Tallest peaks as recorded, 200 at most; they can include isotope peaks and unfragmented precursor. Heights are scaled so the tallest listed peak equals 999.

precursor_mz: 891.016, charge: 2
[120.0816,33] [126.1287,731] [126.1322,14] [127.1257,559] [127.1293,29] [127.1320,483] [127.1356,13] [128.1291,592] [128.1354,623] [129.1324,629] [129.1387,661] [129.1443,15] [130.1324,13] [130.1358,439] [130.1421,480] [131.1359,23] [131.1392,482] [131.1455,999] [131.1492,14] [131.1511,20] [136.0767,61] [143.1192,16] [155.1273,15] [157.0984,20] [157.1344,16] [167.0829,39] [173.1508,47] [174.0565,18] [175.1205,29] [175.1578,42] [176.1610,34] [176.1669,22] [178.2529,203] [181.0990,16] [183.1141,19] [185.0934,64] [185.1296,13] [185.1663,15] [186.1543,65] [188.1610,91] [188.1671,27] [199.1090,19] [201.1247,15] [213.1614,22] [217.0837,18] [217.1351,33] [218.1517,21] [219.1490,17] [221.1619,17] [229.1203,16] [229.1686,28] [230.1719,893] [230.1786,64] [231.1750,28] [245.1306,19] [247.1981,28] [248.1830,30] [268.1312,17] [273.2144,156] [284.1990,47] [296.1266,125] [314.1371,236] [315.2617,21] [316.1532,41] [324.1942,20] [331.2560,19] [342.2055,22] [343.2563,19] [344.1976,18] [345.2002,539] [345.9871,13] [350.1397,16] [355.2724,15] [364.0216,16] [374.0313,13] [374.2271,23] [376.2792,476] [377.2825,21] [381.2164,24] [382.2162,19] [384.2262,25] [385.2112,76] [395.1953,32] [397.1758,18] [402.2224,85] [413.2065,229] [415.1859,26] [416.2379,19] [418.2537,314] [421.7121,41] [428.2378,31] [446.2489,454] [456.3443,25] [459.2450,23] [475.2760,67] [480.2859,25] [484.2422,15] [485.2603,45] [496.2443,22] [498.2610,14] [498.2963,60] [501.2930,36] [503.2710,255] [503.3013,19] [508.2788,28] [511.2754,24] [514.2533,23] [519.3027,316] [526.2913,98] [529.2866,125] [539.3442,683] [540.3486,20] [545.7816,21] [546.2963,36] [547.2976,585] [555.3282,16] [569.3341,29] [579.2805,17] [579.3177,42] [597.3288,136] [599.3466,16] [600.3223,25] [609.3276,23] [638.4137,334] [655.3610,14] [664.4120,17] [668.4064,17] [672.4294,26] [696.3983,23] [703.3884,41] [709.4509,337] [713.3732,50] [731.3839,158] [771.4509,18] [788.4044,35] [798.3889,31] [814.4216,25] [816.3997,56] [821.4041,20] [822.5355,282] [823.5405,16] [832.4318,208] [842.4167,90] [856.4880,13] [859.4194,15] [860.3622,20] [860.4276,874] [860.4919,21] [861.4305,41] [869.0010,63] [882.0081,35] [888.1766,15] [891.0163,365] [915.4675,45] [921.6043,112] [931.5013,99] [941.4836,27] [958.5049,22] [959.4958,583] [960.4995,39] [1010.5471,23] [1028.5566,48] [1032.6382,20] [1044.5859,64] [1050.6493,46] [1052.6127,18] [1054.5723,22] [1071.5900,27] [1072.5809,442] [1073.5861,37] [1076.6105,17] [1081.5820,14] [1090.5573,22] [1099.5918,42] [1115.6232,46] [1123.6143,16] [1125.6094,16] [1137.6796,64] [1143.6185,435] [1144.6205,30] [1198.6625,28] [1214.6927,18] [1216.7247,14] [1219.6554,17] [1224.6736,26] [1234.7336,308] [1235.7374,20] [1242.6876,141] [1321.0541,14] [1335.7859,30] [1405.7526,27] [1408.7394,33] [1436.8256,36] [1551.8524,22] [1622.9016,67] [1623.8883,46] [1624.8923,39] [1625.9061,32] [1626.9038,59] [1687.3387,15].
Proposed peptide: (tmt)-DTTPSQ(deam)VLAVYK(tmt), 99%
Molecular formula: C75[13C]8H135N15[15N]2O25; Explained intensity: 83%; Bonds covered: 11 of 11; Source protein: Pyruvate:ferredoxin oxidoreductase (Dhaf_0054, B8FY18); Protein's organism: Desulfitobacterium hafniense; Measured neutral mass: 1780.017 Da; Residues whose order the peaks leave open: none
Marked peaks: [(126.1287, "tag reporter"), (126.1322, "tag reporter"), (127.1257, "tag reporter"), (127.1293, "tag reporter"), (127.1320, "tag reporter"), (127.1356, "tag reporter"), (128.1291, "tag reporter"), (128.1354, "tag reporter"), (129.1324, "tag reporter"), (129.1387, "tag reporter"), (129.1443, "tag reporter"), (130.1324, "tag reporter"), (130.1358, "tag reporter"), (130.1421, "tag reporter"), (131.1359, "tag reporter"), (131.1392, "tag reporter"), (131.1455, "tag reporter"), (131.1492, "tag reporter"), (131.1511, "tag reporter"), (136.0767, "imm(Y)"), (157.0984, "internal PS-CO"), (157.1344, "internal LA-CO"), (167.0829, "internal PS-H2O"), (181.0990, "internal TP-H2O"), (185.0934, "internal PS"), (185.1296, "internal LA"), (185.1663, "internal VL-CO"), (199.1090, "internal TP"), (201.1247, "internal Q(deam)V-CO"), (213.1614, "internal VL"), (217.0837, "internal SQ(deam)"), (229.1203, "internal Q(deam)V"), (230.1719, "cleaved tag"), (231.1750, "cleaved tag isotope"), (284.1990, "internal VLA"), (296.1266, "internal PSQ(deam)-H2O"), (314.1371, "internal PSQ(deam)"), (316.1532, "internal SQ(deam)V"), (342.2055, "internal Q(deam)VL"), (345.2002, "b1"), (376.2792, "y1"), (377.2825, "y1 isotope"), (413.2065, "internal PSQ(deam)V"), (415.1859, "internal TPSQ(deam)"), (418.2537, "a2"), (428.2378, "b2-H2O"), (446.2489, "b2"), (519.3027, "a3"), (526.2913, "internal PSQ(deam)VL"), (529.2866, "b3-H2O"), (539.3442, "y2"), (540.3486, "y2 isotope"), (547.2976, "b3"), (597.3288, "internal PSQ(deam)VLA"), (638.4137, "y3"), (703.3884, "a5"), (709.4509, "y4"), (713.3732, "b5-H2O"), (731.3839, "b5"), (822.5355, "y5"), (823.5405, "y5 isotope"), (832.4318, "a6"), (842.4167, "b6-H2O"), (860.4276, "b6"), (861.4305, "b6 isotope"), (882.0081, "parent-H2O++"), (891.0163, "parent++"), (921.6043, "y6"), (931.5013, "a7"), (941.4836, "b7-H2O"), (959.4958, "b7"), (960.4995, "b7 isotope"), (1044.5859, "a8"), (1050.6493, "y7"), (1054.5723, "b8-H2O"), (1072.5809, "b8"), (1073.5861, "b8 isotope"), (1115.6232, "a9"), (1125.6094, "b9-H2O"), (1137.6796, "y8"), (1143.6185, "b9"), (1144.6205, "b9 isotope"), (1214.6927, "a10"), (1216.7247, "y9-H2O"), (1224.6736, "b10-H2O"), (1234.7336, "y9"), (1235.7374, "y9 isotope"), (1242.6876, "b10"), (1335.7859, "y10"), (1405.7526, "b11"), (1436.8256, "y11")]

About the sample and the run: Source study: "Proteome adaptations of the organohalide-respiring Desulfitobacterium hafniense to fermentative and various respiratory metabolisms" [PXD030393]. The sample under study is from Desulfitobacterium hafniense DCB-2. Sample conditions: strain: DCB-2; material: cells; extract: OFF-Gel peptide fraction; fraction: 01. Proteins were proteolysed with trypsin. Spectra were recorded on Orbitrap Fusion Lumos using HCD fragmentation.